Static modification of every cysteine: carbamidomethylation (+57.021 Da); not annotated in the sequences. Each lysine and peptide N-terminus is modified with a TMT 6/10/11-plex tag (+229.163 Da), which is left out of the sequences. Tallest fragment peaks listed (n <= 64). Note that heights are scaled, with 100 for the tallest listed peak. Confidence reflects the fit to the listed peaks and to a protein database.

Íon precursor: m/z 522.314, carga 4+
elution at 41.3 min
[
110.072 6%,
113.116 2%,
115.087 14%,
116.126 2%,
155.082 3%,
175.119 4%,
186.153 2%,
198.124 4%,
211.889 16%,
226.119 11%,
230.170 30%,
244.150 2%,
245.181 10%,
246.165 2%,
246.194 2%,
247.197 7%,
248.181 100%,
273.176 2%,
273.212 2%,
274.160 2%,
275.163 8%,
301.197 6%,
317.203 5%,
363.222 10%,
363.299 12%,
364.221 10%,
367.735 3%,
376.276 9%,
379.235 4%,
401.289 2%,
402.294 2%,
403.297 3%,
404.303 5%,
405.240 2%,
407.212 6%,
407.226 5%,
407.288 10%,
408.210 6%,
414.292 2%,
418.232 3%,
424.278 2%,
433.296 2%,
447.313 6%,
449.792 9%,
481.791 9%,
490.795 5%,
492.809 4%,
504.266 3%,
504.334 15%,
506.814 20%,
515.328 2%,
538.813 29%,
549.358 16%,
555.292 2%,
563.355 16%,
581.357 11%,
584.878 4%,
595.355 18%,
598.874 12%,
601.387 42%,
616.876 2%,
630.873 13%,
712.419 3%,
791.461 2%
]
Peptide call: M[Oxidation]KLDNLAPQPGAK (99%)
Calculated mass: 2085.2225 Da | Intensity explained: 34% | Cleavages seen: 10 of 12 | Protein: Large ribosomal subunit protein uL15 (rplO, P31160) | Location: 1-13 | Taxon: Synechococcus elongatus | Observed mass: 2085.227 Da | Order taken from the database: M1-K2, P8-Q9
Assigned peaks:
m/z 601.387: y4
m/z 230.170: intact tag
m/z 538.813: b5 2+
m/z 595.355: b6 2+
m/z 504.334: y3
m/z 630.873: b7 2+
m/z 226.119: PGA internal
m/z 481.791: b4 2+
m/z 376.276: y1
m/z 301.197: y4 2+
m/z 447.313: y2
m/z 712.419: y5-NH3
m/z 367.735: b2 2+
m/z 424.278: b3 2+
m/z 405.240: y6-NH3 2+

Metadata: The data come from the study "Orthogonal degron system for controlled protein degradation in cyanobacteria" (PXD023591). Taxonomy: Synechococcus elongatus PCC 7942 = FACHB-805. Sample conditions: strain: PCC 7942; method: TMT labelling, nanoLC-MS/MS Q Exactive HF-X, HCD DDA; mixed conditions: uninduced, 2 h induced, 4 h induced degron system (3 replicates each). The protease used was trypsin.